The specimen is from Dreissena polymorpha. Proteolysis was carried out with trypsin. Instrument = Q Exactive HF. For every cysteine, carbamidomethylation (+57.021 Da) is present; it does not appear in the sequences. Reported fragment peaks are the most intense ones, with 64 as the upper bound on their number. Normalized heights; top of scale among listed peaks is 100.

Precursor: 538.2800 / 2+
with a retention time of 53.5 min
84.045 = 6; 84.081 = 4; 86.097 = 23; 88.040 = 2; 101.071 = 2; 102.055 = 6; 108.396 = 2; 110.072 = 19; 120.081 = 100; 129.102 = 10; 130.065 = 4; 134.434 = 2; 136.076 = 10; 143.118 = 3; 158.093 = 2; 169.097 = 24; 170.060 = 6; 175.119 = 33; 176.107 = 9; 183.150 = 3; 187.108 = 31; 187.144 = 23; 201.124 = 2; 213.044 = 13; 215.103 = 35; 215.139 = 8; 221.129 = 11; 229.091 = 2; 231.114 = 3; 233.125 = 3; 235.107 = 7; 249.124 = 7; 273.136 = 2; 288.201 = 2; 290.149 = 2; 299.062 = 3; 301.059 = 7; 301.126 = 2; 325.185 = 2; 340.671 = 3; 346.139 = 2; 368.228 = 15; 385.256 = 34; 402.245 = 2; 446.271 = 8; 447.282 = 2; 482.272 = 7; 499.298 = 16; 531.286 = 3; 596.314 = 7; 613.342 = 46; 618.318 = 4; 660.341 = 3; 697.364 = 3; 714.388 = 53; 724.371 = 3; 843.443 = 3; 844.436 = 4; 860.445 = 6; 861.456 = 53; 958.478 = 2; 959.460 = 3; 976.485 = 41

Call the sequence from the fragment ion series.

Converting the precursor at m/z 538.2800 (2+) to neutral mass gives 1074.545 Da.

y ions: C-terminus first, starting mass water plus a proton (19.018):
y1 175.119: +156.101 = R
y2 288.201: +113.082 = L/I
y3 385.256: +97.055 = P
y4 499.298: +114.042 = N
y5 613.342: +114.044 = N
y6 714.388: +101.046 = T
y7 861.456: +147.068 = F
y8 976.485: +115.029 = D
MH+ - last y ion: 99.07 = V

Peptide match VDFTNNPLR; calc. mass 1074.546 Da. The masses do not tell L from I, so that choice is not read from the ladders.

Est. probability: 99%
Labelled peaks: Imm-L/I (86.10), Imm-D (88.04), Imm-F (120.08), y1-NH3 (158.09), y1 (175.12), a2 (187.11), b2 (215.10), internal FT-CO (221.13), internal NN (229.09), internal FT-H2O (231.11), internal FT (249.12), y2 (288.20), internal NPL (325.19), y3-NH3 (368.23), y3 (385.26), y4-NH3 (482.27), y4 (499.30), y5-NH3 (596.31), y5 (613.34), y6-NH3 (697.36), y6 (714.39), y7-H2O (843.44), y7-NH3 (844.44), y7 (861.46), y8-H2O (958.48), y8-NH3 (959.46), y8 (976.49)